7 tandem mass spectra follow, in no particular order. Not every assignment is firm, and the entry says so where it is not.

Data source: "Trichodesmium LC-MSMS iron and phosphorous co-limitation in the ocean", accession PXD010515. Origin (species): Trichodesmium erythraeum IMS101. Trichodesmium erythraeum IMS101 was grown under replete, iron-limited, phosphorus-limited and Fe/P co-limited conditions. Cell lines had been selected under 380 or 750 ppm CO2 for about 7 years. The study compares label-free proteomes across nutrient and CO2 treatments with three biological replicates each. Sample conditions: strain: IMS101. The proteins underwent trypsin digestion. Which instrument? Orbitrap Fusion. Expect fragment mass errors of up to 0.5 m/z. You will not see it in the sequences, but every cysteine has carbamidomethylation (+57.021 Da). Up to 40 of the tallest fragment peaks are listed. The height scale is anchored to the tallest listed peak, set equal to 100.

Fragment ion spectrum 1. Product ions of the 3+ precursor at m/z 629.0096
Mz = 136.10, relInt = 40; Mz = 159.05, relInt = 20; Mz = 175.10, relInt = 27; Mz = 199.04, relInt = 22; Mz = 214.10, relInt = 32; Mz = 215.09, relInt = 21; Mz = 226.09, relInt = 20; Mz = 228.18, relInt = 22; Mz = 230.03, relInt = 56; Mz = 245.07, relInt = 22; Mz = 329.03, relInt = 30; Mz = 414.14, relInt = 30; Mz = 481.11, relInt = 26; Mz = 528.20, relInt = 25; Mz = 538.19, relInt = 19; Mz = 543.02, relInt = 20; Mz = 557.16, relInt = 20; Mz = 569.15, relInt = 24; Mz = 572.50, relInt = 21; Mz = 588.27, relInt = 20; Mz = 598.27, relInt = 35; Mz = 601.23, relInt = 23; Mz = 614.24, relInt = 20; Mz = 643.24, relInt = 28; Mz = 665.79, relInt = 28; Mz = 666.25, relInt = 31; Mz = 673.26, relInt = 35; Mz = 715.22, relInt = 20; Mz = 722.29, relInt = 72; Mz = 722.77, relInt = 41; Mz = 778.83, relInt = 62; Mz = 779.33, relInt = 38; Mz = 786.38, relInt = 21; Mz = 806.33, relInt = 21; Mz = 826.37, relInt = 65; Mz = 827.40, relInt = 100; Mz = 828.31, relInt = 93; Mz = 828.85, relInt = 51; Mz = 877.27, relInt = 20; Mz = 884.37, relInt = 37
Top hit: TQVILGENEGIESALRR [0.75] / TQVLLGENEGIESALRR [0.15]
Assignments under the best match:
Mz = 136.10, relInt = 40, id = ?; Mz = 159.05, relInt = 20, id = ?; Mz = 175.10, relInt = 27, id = y1; Mz = 199.04, relInt = 22, id = ?; Mz = 214.10, relInt = 32, id = ?; Mz = 215.09, relInt = 21, id = ?; Mz = 226.09, relInt = 20, id = ?; Mz = 228.18, relInt = 22, id = ?; Mz = 230.03, relInt = 56, id = b2; Mz = 245.07, relInt = 22, id = ?; Mz = 329.03, relInt = 30, id = b3; Mz = 414.14, relInt = 30, id = ?; Mz = 481.11, relInt = 26, id = ?; Mz = 528.20, relInt = 25, id = ?; Mz = 538.19, relInt = 19, id = b5-NH3; Mz = 543.02, relInt = 20, id = ?; Mz = 557.16, relInt = 20, id = ?; Mz = 569.15, relInt = 24, id = ?; Mz = 572.50, relInt = 21, id = ?; Mz = 588.27, relInt = 20, id = ?; Mz = 598.27, relInt = 35, id = ?; Mz = 601.23, relInt = 23, id = ?; Mz = 614.24, relInt = 20, id = ?; Mz = 643.24, relInt = 28, id = ?; Mz = 665.79, relInt = 28, id = ?; Mz = 666.25, relInt = 31, id = y12^2; Mz = 673.26, relInt = 35, id = ?; Mz = 715.22, relInt = 20, id = ?; Mz = 722.29, relInt = 72, id = y13^2; Mz = 722.77, relInt = 41, id = ?; Mz = 778.83, relInt = 62, id = y14^2; Mz = 779.33, relInt = 38, id = ?; Mz = 786.38, relInt = 21, id = ?; Mz = 806.33, relInt = 21, id = ?; Mz = 826.37, relInt = 65, id = ?; Mz = 827.40, relInt = 100, id = ?; Mz = 828.31, relInt = 93, id = ?; Mz = 828.85, relInt = 51, id = y15^2; Mz = 877.27, relInt = 20, id = ?; Mz = 884.37, relInt = 37, id = ?

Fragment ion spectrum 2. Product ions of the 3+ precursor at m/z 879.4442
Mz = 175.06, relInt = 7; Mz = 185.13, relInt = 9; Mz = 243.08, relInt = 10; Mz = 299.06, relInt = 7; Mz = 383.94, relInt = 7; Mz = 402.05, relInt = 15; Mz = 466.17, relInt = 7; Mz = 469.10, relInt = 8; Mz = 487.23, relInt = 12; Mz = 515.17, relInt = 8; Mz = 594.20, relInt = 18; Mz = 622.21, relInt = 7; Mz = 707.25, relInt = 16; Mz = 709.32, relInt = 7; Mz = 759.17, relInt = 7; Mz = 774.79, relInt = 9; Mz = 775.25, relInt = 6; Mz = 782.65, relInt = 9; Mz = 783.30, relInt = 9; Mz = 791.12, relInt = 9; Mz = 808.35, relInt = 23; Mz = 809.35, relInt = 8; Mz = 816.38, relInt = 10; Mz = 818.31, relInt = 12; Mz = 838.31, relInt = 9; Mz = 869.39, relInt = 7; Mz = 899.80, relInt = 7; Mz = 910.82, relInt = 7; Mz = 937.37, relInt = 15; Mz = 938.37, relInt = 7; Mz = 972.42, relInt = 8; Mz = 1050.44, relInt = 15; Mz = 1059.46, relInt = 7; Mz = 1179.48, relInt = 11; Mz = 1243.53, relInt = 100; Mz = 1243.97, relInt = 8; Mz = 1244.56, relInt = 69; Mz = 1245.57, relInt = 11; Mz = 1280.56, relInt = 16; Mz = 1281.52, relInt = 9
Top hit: LVSTQSQLEQNQTELETIQYQR [0.90]
Assignments:
Mz = 175.06, relInt = 7, id = y1; Mz = 185.13, relInt = 9, id = a2; Mz = 243.08, relInt = 10, id = ?; Mz = 299.06, relInt = 7, id = ?; Mz = 383.94, relInt = 7, id = ?; Mz = 402.05, relInt = 15, id = ?; Mz = 466.17, relInt = 7, id = y3; Mz = 469.10, relInt = 8, id = y7^2; Mz = 487.23, relInt = 12, id = ?; Mz = 515.17, relInt = 8, id = ?; Mz = 594.20, relInt = 18, id = y4; Mz = 622.21, relInt = 7, id = ?; Mz = 707.25, relInt = 16, id = y5; Mz = 709.32, relInt = 7, id = ?; Mz = 759.17, relInt = 7, id = ?; Mz = 774.79, relInt = 9, id = ?; Mz = 775.25, relInt = 6, id = ?; Mz = 782.65, relInt = 9, id = ?; Mz = 783.30, relInt = 9, id = ?; Mz = 791.12, relInt = 9, id = ?; Mz = 808.35, relInt = 23, id = y6; Mz = 809.35, relInt = 8, id = y6 isotope; Mz = 816.38, relInt = 10, id = ?; Mz = 818.31, relInt = 12, id = ?; Mz = 838.31, relInt = 9, id = ?; Mz = 869.39, relInt = 7, id = ?; Mz = 899.80, relInt = 7, id = ?; Mz = 910.82, relInt = 7, id = ?; Mz = 937.37, relInt = 15, id = y7; Mz = 938.37, relInt = 7, id = y7 isotope; Mz = 972.42, relInt = 8, id = ?; Mz = 1050.44, relInt = 15, id = y8; Mz = 1059.46, relInt = 7, id = ?; Mz = 1179.48, relInt = 11, id = y9; Mz = 1243.53, relInt = 100, id = ?; Mz = 1243.97, relInt = 8, id = ?; Mz = 1244.56, relInt = 69, id = ?; Mz = 1245.57, relInt = 11, id = ?; Mz = 1280.56, relInt = 16, id = y10; Mz = 1281.52, relInt = 9, id = y10 isotope

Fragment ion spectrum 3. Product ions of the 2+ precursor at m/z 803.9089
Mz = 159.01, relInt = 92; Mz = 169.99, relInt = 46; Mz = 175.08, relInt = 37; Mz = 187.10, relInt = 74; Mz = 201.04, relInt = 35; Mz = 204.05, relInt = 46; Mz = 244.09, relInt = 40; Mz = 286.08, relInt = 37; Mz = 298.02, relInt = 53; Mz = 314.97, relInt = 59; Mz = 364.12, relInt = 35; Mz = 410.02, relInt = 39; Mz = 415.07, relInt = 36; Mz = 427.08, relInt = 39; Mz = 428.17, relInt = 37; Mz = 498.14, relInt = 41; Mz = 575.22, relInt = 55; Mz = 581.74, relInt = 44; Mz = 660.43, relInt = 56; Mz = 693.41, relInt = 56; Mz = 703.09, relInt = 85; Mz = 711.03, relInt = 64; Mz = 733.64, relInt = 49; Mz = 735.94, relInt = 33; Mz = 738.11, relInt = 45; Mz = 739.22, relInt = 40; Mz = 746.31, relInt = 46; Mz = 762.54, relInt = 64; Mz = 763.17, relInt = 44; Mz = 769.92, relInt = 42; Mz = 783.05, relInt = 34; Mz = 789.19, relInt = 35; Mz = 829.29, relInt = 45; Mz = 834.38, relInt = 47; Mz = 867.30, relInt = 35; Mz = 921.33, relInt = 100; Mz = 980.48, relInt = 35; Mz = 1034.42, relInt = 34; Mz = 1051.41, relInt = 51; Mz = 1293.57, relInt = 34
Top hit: WQEALIQYEEAVK [0.90]
Assignments:
Mz = 159.01, relInt = 92, id = ?; Mz = 169.99, relInt = 46, id = ?; Mz = 175.08, relInt = 37, id = ?; Mz = 187.10, relInt = 74, id = ?; Mz = 201.04, relInt = 35, id = ?; Mz = 204.05, relInt = 46, id = ?; Mz = 244.09, relInt = 40, id = ?; Mz = 286.08, relInt = 37, id = ?; Mz = 298.02, relInt = 53, id = b2-NH3; Mz = 314.97, relInt = 59, id = b2; Mz = 364.12, relInt = 35, id = ?; Mz = 410.02, relInt = 39, id = ?; Mz = 415.07, relInt = 36, id = ?; Mz = 427.08, relInt = 39, id = b3-NH3; Mz = 428.17, relInt = 37, id = ?; Mz = 498.14, relInt = 41, id = b4-NH3; Mz = 575.22, relInt = 55, id = y5; Mz = 581.74, relInt = 44, id = ?; Mz = 660.43, relInt = 56, id = ?; Mz = 693.41, relInt = 56, id = ?; Mz = 703.09, relInt = 85, id = ?; Mz = 711.03, relInt = 64, id = y12^2; Mz = 733.64, relInt = 49, id = ?; Mz = 735.94, relInt = 33, id = ?; Mz = 738.11, relInt = 45, id = y6; Mz = 739.22, relInt = 40, id = ?; Mz = 746.31, relInt = 46, id = ?; Mz = 762.54, relInt = 64, id = ?; Mz = 763.17, relInt = 44, id = ?; Mz = 769.92, relInt = 42, id = ?; Mz = 783.05, relInt = 34, id = ?; Mz = 789.19, relInt = 35, id = ?; Mz = 829.29, relInt = 45, id = ?; Mz = 834.38, relInt = 47, id = ?; Mz = 867.30, relInt = 35, id = ?; Mz = 921.33, relInt = 100, id = ?; Mz = 980.48, relInt = 35, id = ?; Mz = 1034.42, relInt = 34, id = ?; Mz = 1051.41, relInt = 51, id = ?; Mz = 1293.57, relInt = 34, id = ?

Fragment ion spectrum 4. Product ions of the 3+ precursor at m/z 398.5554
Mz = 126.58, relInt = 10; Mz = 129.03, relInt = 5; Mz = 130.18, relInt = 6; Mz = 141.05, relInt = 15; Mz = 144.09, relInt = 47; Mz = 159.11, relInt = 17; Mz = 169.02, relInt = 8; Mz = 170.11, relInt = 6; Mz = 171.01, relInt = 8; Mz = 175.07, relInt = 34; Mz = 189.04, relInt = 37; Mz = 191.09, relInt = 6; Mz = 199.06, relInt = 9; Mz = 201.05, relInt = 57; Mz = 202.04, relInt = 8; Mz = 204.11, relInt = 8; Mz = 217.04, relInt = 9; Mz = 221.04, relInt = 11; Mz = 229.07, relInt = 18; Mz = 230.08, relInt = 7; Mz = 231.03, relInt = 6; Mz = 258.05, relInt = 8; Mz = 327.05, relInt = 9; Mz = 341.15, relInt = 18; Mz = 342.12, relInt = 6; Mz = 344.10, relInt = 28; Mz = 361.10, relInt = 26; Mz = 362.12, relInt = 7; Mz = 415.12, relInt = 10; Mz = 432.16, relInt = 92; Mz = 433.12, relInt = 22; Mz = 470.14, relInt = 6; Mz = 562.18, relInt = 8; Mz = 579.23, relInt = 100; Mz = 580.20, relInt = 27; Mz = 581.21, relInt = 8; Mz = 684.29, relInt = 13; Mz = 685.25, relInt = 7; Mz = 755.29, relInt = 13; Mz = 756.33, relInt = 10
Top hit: DLIPATLEHGK [0.99]
Assignments:
Mz = 126.58, relInt = 10, id = ?; Mz = 129.03, relInt = 5, id = y1-H2O; Mz = 130.18, relInt = 6, id = ?; Mz = 141.05, relInt = 15, id = ?; Mz = 144.09, relInt = 47, id = ?; Mz = 159.11, relInt = 17, id = ?; Mz = 169.02, relInt = 8, id = ?; Mz = 170.11, relInt = 6, id = ?; Mz = 171.01, relInt = 8, id = y3^2; Mz = 175.07, relInt = 34, id = ?; Mz = 189.04, relInt = 37, id = ?; Mz = 191.09, relInt = 6, id = ?; Mz = 199.06, relInt = 9, id = ?; Mz = 201.05, relInt = 57, id = a2; Mz = 202.04, relInt = 8, id = ?; Mz = 204.11, relInt = 8, id = y2; Mz = 217.04, relInt = 9, id = ?; Mz = 221.04, relInt = 11, id = ?; Mz = 229.07, relInt = 18, id = b2; Mz = 230.08, relInt = 7, id = ?; Mz = 231.03, relInt = 6, id = ?; Mz = 258.05, relInt = 8, id = ?; Mz = 327.05, relInt = 9, id = ?; Mz = 341.15, relInt = 18, id = y3; Mz = 342.12, relInt = 6, id = ?; Mz = 344.10, relInt = 28, id = ?; Mz = 361.10, relInt = 26, id = ?; Mz = 362.12, relInt = 7, id = ?; Mz = 415.12, relInt = 10, id = ?; Mz = 432.16, relInt = 92, id = ?; Mz = 433.12, relInt = 22, id = ?; Mz = 470.14, relInt = 6, id = y4; Mz = 562.18, relInt = 8, id = ?; Mz = 579.23, relInt = 100, id = ?; Mz = 580.20, relInt = 27, id = ?; Mz = 581.21, relInt = 8, id = ?; Mz = 684.29, relInt = 13, id = y6; Mz = 685.25, relInt = 7, id = y6 isotope; Mz = 755.29, relInt = 13, id = y7; Mz = 756.33, relInt = 10, id = ?

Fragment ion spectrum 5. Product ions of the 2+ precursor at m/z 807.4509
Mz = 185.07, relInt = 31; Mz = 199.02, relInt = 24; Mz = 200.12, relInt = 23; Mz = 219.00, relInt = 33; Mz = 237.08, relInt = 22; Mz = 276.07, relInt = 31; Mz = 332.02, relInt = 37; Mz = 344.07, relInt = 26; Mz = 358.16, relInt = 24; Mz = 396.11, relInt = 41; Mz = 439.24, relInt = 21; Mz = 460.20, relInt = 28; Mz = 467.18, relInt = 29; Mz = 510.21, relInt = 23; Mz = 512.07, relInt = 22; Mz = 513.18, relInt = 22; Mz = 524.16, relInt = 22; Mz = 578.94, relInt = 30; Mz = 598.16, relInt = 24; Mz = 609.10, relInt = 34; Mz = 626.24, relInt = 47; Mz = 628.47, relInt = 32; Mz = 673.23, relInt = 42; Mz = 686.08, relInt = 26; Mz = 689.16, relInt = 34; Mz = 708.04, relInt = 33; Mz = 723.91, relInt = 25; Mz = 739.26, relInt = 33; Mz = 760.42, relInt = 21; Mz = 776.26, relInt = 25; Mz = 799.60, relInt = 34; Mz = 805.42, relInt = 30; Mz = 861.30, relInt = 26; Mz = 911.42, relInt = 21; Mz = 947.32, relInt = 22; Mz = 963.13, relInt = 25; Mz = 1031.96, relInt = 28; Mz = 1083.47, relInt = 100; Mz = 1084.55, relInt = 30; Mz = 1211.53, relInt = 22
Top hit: ALM[Oxidation]AGAPSVENVLVVK [0.90]
Assignments:
Mz = 185.07, relInt = 31, id = b2; Mz = 199.02, relInt = 24, id = ?; Mz = 200.12, relInt = 23, id = ?; Mz = 219.00, relInt = 33, id = ?; Mz = 237.08, relInt = 22, id = ?; Mz = 276.07, relInt = 31, id = ?; Mz = 332.02, relInt = 37, id = b3; Mz = 344.07, relInt = 26, id = ?; Mz = 358.16, relInt = 24, id = ?; Mz = 396.11, relInt = 41, id = ?; Mz = 439.24, relInt = 21, id = ?; Mz = 460.20, relInt = 28, id = b5; Mz = 467.18, relInt = 29, id = ?; Mz = 510.21, relInt = 23, id = ?; Mz = 512.07, relInt = 22, id = ?; Mz = 513.18, relInt = 22, id = ?; Mz = 524.16, relInt = 22, id = ?; Mz = 578.94, relInt = 30, id = ?; Mz = 598.16, relInt = 24, id = ?; Mz = 609.10, relInt = 34, id = ?; Mz = 626.24, relInt = 47, id = ?; Mz = 628.47, relInt = 32, id = b7; Mz = 673.23, relInt = 42, id = ?; Mz = 686.08, relInt = 26, id = ?; Mz = 689.16, relInt = 34, id = ?; Mz = 708.04, relInt = 33, id = ?; Mz = 723.91, relInt = 25, id = ?; Mz = 739.26, relInt = 33, id = ?; Mz = 760.42, relInt = 21, id = ?; Mz = 776.26, relInt = 25, id = ?; Mz = 799.60, relInt = 34, id = ?; Mz = 805.42, relInt = 30, id = ?; Mz = 861.30, relInt = 26, id = ?; Mz = 911.42, relInt = 21, id = ?; Mz = 947.32, relInt = 22, id = ?; Mz = 963.13, relInt = 25, id = ?; Mz = 1031.96, relInt = 28, id = ?; Mz = 1083.47, relInt = 100, id = y10; Mz = 1084.55, relInt = 30, id = y10 isotope; Mz = 1211.53, relInt = 22, id = y12

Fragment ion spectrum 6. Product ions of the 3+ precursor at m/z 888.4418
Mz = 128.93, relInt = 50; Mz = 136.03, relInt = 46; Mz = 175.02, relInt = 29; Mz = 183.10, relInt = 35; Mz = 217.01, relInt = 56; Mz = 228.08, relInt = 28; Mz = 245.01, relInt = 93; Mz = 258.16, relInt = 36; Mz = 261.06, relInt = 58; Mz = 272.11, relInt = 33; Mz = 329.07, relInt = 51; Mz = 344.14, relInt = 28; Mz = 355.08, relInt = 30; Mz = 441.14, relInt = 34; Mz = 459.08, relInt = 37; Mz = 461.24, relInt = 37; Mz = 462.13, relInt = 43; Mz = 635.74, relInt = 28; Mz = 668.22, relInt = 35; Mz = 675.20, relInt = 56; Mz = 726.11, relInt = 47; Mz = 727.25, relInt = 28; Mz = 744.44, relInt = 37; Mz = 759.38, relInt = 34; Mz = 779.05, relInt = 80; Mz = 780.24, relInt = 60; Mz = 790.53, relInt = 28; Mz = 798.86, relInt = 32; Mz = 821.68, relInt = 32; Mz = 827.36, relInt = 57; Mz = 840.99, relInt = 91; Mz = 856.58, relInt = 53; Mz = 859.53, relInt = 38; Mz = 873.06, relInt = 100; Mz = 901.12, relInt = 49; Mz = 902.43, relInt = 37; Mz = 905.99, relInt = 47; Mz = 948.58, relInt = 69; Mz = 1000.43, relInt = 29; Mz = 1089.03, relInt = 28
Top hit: DEVDYYKFELSEDKNLTISLNK [0.90]
Assignments:
Mz = 128.93, relInt = 50, id = ?; Mz = 136.03, relInt = 46, id = Imm-Y; Mz = 175.02, relInt = 29, id = ?; Mz = 183.10, relInt = 35, id = ?; Mz = 217.01, relInt = 56, id = a2; Mz = 228.08, relInt = 28, id = ?; Mz = 245.01, relInt = 93, id = b2; Mz = 258.16, relInt = 36, id = ?; Mz = 261.06, relInt = 58, id = y2; Mz = 272.11, relInt = 33, id = ?; Mz = 329.07, relInt = 51, id = ?; Mz = 344.14, relInt = 28, id = b3; Mz = 355.08, relInt = 30, id = ?; Mz = 441.14, relInt = 34, id = ?; Mz = 459.08, relInt = 37, id = b4; Mz = 461.24, relInt = 37, id = y4; Mz = 462.13, relInt = 43, id = ?; Mz = 635.74, relInt = 28, id = ?; Mz = 668.22, relInt = 35, id = ?; Mz = 675.20, relInt = 56, id = y6; Mz = 726.11, relInt = 47, id = ?; Mz = 727.25, relInt = 28, id = ?; Mz = 744.44, relInt = 37, id = ?; Mz = 759.38, relInt = 34, id = ?; Mz = 779.05, relInt = 80, id = ?; Mz = 780.24, relInt = 60, id = ?; Mz = 790.53, relInt = 28, id = ?; Mz = 798.86, relInt = 32, id = ?; Mz = 821.68, relInt = 32, id = ?; Mz = 827.36, relInt = 57, id = ?; Mz = 840.99, relInt = 91, id = ?; Mz = 856.58, relInt = 53, id = ?; Mz = 859.53, relInt = 38, id = ?; Mz = 873.06, relInt = 100, id = ?; Mz = 901.12, relInt = 49, id = ?; Mz = 902.43, relInt = 37, id = y8; Mz = 905.99, relInt = 47, id = ?; Mz = 948.58, relInt = 69, id = ?; Mz = 1000.43, relInt = 29, id = ?; Mz = 1089.03, relInt = 28, id = ?

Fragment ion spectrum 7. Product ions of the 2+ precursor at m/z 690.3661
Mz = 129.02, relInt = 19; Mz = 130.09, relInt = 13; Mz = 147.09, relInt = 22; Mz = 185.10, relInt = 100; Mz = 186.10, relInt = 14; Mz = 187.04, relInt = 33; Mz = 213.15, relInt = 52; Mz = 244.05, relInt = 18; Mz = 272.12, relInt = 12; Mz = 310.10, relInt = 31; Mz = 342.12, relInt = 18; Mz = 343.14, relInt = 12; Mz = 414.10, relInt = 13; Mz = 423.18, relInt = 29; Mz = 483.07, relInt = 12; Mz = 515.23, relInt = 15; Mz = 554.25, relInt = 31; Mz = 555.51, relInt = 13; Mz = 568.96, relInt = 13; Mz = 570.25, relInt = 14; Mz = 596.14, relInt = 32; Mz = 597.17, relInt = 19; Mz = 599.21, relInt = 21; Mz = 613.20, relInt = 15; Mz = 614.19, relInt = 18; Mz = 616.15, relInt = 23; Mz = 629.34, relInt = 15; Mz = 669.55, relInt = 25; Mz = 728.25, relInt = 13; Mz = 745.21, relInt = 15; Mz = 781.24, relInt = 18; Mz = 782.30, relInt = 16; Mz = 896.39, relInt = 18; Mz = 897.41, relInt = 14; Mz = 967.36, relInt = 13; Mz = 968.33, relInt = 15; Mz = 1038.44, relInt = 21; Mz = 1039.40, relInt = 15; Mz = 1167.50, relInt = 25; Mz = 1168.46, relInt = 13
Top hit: LVEAADNLMIYK [0.99]
Assignments:
Mz = 129.02, relInt = 19, id = y1-H2O; Mz = 130.09, relInt = 13, id = ?; Mz = 147.09, relInt = 22, id = y1; Mz = 185.10, relInt = 100, id = a2; Mz = 186.10, relInt = 14, id = ?; Mz = 187.04, relInt = 33, id = ?; Mz = 213.15, relInt = 52, id = b2; Mz = 244.05, relInt = 18, id = ?; Mz = 272.12, relInt = 12, id = ?; Mz = 310.10, relInt = 31, id = y2; Mz = 342.12, relInt = 18, id = b3; Mz = 343.14, relInt = 12, id = ?; Mz = 414.10, relInt = 13, id = ?; Mz = 423.18, relInt = 29, id = y3; Mz = 483.07, relInt = 12, id = ?; Mz = 515.23, relInt = 15, id = ?; Mz = 554.25, relInt = 31, id = y4; Mz = 555.51, relInt = 13, id = ?; Mz = 568.96, relInt = 13, id = ?; Mz = 570.25, relInt = 14, id = ?; Mz = 596.14, relInt = 32, id = ?; Mz = 597.17, relInt = 19, id = ?; Mz = 599.21, relInt = 21, id = b6; Mz = 613.20, relInt = 15, id = ?; Mz = 614.19, relInt = 18, id = ?; Mz = 616.15, relInt = 23, id = ?; Mz = 629.34, relInt = 15, id = ?; Mz = 669.55, relInt = 25, id = ?; Mz = 728.25, relInt = 13, id = ?; Mz = 745.21, relInt = 15, id = ?; Mz = 781.24, relInt = 18, id = y6; Mz = 782.30, relInt = 16, id = ?; Mz = 896.39, relInt = 18, id = y7; Mz = 897.41, relInt = 14, id = ?; Mz = 967.36, relInt = 13, id = y8; Mz = 968.33, relInt = 15, id = ?; Mz = 1038.44, relInt = 21, id = y9; Mz = 1039.40, relInt = 15, id = y9 isotope; Mz = 1167.50, relInt = 25, id = y10; Mz = 1168.46, relInt = 13, id = y10 isotope